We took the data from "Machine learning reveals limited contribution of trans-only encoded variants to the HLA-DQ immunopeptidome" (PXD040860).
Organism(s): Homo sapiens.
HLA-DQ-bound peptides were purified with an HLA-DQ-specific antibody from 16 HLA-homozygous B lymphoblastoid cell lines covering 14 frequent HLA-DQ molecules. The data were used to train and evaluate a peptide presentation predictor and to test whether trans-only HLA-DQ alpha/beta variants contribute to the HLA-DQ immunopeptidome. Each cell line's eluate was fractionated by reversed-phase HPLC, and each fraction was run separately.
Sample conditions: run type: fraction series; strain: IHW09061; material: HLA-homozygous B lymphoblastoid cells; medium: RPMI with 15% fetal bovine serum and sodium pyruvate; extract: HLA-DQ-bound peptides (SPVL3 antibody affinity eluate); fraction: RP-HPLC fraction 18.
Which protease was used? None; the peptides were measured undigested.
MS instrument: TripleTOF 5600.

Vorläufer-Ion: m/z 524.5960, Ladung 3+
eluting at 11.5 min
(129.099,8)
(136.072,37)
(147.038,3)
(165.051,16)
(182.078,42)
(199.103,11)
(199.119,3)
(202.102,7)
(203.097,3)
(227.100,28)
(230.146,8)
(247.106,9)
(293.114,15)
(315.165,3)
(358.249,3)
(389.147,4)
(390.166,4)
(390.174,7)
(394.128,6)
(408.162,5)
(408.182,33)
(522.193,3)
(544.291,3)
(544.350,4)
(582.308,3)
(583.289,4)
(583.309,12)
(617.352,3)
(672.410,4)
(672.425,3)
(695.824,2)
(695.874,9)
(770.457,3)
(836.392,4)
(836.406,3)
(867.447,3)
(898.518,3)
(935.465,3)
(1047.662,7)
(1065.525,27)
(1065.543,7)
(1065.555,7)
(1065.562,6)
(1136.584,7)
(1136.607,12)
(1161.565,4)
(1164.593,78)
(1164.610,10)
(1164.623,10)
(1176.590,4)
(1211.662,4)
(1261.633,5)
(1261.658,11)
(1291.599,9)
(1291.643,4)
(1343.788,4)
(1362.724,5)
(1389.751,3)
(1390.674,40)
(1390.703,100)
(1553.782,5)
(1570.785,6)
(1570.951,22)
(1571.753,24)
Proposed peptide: TKKSVQYDDVPEY
Conf.: high, 99%
Mods: none
Chemical formula: C70H106N16O25
Precursor error: +9.3 ppm
Explained intensity: 42%
Source protein: CD166 antigen (ALCAM, Q13740)
Location: 74-86
Measured neutral mass: 1570.766 Da
Order taken from the database: T1-K2, S4-V5, Y7-D9
Identified fragments:
182.078: y1+
230.146: b2+
293.114: y2-H2O+
315.165: internal-SVQ
358.249: b3+
390.166: y3-H2O+
394.128: internal-YDD
408.182: y3+
544.350: b5+
672.410: b6+
695.824: b12++
1065.525: b9+
1136.607: a10+
1164.593: b10+
1261.633: b11+
1390.674: b12+
1571.753: precursor+